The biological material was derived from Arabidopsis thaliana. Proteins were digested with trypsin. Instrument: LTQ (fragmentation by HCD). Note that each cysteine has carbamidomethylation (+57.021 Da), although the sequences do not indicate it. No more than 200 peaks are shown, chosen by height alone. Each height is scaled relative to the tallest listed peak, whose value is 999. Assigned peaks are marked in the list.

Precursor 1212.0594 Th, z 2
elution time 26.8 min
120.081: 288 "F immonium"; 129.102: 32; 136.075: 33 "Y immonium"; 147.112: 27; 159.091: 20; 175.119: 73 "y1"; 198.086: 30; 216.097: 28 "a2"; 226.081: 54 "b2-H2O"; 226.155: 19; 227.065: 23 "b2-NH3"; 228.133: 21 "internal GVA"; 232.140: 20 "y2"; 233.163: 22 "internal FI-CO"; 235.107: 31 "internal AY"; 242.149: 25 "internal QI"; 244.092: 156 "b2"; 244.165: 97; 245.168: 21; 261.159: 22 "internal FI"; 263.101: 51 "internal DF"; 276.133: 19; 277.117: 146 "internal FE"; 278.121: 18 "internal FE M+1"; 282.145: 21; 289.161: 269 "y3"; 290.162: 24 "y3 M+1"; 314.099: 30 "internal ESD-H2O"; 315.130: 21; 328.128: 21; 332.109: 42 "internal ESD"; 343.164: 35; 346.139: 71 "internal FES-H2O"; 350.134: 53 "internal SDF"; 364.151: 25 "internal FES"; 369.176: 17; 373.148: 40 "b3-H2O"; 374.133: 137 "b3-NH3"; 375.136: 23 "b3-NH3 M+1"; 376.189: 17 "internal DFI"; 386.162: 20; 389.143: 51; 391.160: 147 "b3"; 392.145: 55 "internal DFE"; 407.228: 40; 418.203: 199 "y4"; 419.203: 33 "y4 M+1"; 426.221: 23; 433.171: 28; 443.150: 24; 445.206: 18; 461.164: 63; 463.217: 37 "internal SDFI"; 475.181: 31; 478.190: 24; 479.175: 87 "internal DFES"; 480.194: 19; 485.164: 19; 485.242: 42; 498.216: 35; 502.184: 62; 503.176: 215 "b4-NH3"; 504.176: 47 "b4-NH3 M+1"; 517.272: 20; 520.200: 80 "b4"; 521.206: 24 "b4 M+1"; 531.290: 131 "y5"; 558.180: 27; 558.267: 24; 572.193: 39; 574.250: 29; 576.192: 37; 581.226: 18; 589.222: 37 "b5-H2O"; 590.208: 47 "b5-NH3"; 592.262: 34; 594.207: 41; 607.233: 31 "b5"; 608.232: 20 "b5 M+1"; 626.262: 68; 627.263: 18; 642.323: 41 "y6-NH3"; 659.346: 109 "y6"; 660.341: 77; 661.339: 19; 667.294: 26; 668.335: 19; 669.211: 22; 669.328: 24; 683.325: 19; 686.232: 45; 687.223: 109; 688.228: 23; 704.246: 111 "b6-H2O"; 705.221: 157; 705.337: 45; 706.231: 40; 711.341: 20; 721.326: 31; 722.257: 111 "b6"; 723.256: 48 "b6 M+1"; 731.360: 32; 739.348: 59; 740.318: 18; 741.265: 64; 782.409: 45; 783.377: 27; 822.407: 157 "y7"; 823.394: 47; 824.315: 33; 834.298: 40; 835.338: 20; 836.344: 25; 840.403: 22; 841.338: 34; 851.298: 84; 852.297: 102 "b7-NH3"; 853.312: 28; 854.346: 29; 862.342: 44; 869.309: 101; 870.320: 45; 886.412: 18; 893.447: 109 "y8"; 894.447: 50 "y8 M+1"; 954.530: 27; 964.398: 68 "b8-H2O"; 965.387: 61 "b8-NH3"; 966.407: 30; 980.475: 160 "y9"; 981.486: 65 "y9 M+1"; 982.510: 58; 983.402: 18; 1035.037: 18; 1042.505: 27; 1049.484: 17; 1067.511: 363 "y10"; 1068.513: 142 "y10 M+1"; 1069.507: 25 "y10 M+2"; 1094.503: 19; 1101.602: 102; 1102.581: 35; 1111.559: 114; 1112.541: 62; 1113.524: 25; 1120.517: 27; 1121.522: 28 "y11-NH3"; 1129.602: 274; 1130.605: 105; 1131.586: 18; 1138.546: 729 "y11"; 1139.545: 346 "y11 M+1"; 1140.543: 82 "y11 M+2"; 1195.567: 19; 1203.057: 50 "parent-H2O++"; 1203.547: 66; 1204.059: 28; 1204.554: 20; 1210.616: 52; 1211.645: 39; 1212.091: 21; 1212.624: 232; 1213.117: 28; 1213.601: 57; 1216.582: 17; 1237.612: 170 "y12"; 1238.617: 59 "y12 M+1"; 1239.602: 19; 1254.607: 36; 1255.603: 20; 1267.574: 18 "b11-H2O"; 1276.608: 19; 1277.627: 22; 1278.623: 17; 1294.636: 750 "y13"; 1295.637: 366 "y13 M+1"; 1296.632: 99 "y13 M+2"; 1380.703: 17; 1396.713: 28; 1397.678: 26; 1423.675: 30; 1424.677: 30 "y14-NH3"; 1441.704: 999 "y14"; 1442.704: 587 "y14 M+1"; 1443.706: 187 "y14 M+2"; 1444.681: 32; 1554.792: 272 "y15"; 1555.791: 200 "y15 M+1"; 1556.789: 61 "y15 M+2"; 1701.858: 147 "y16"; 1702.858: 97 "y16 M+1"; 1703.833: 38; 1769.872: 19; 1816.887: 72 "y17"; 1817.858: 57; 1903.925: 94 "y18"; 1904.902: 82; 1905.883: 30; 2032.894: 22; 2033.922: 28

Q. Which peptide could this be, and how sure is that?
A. QDFESDFIFGVASSAYQIEGGR
Estimated confidence: 99%
Alternatives: none

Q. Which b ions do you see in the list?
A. b2, b3, b4, b5 and b6.

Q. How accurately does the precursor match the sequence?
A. The error is -1.4 ppm, given a calculated m/z of 1212.0611.

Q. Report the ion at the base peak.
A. Ion y14 is the peak at m/z 1441.704: the last 14 residues (FGVASSAYQIEGGR), charge 1+.

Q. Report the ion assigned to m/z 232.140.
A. The peak at m/z 232.140 comes from y2, that is, the last 2 residues (GR), charge 1+.